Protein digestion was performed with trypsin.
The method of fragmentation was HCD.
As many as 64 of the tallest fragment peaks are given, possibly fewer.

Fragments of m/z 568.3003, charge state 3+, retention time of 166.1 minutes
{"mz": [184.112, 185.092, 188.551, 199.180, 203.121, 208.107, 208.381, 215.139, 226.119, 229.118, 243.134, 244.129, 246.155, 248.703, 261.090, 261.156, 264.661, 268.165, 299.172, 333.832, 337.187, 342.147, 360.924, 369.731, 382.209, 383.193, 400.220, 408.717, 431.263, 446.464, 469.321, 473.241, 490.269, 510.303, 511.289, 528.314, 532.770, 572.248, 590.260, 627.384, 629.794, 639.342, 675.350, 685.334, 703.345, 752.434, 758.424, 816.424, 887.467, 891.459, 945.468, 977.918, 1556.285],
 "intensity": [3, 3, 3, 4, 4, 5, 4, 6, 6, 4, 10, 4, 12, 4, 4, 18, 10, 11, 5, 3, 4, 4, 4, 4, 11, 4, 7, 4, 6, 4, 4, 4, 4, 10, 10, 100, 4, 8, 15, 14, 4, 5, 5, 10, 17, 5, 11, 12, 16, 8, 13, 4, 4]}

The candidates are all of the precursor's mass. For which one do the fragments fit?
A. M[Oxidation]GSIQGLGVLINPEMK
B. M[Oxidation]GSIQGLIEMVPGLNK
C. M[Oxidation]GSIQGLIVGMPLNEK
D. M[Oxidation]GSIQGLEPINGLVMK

B = M[Oxidation]GSIQGLIEMVPGLNK. The b and y ions that match come to 2 for A, 11 for B, 4 for C and 2 for D.

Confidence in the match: 99%
Annotation:
mz,ion
215.139,int. IE-CO
243.134,int. IE
244.129,y2-NH3+
261.090,int. EM
261.156,y2+
264.661,y5++
268.165,int. PGL
299.172,int. IQG
382.209,int. PGLN
431.263,y4+
473.241,int. IEMV
511.289,y5-NH3+
528.314,y5+
572.248,b6-H2O+
590.260,b6+
627.384,y6+
639.342,b7-CH4SO+
675.350,a7+
685.334,b7-H2O+
703.345,b7+
752.434,b8-CH4SO+
758.424,y7+
816.424,b8+
887.467,y8+
945.468,b9+